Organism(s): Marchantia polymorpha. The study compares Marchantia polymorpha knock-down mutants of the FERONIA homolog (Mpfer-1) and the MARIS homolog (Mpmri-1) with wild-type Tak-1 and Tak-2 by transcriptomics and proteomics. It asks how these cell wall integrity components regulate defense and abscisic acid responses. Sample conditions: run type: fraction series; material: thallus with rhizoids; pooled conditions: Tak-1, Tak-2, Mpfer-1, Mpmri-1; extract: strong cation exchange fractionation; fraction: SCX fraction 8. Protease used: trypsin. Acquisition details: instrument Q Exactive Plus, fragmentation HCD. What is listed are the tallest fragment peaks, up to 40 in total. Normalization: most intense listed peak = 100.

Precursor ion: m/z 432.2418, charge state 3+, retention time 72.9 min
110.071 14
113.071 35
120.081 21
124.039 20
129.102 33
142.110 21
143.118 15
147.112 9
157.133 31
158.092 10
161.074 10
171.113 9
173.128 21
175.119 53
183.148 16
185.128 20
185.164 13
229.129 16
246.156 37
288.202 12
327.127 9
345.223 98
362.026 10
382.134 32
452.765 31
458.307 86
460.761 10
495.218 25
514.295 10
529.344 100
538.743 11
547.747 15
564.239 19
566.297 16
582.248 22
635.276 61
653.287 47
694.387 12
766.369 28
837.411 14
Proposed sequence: DEHLSAIALVAR (confidence 99%)
Formula: C56H95N17O18 | Calculated monoisotopic mass: 1293.7041 Da | Error: -0.4 ppm | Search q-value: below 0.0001 | Order taken from the database: D1-H3
Annotated peaks:
110.071 immonium H
143.118 int. VA-CO
157.133 int. AI-CO
158.092 y_1-NH3
171.113 int. VA
175.119 y_1
185.128 int. AI
229.129 y_2-NH3
246.156 y_2
345.223 y_3
382.134 b_3
458.307 y_4
495.218 b_4
529.344 y_5
564.239 b_5-H2O
582.248 b_5
635.276 b_6-H2O
653.287 b_6
766.369 b_7
837.411 b_8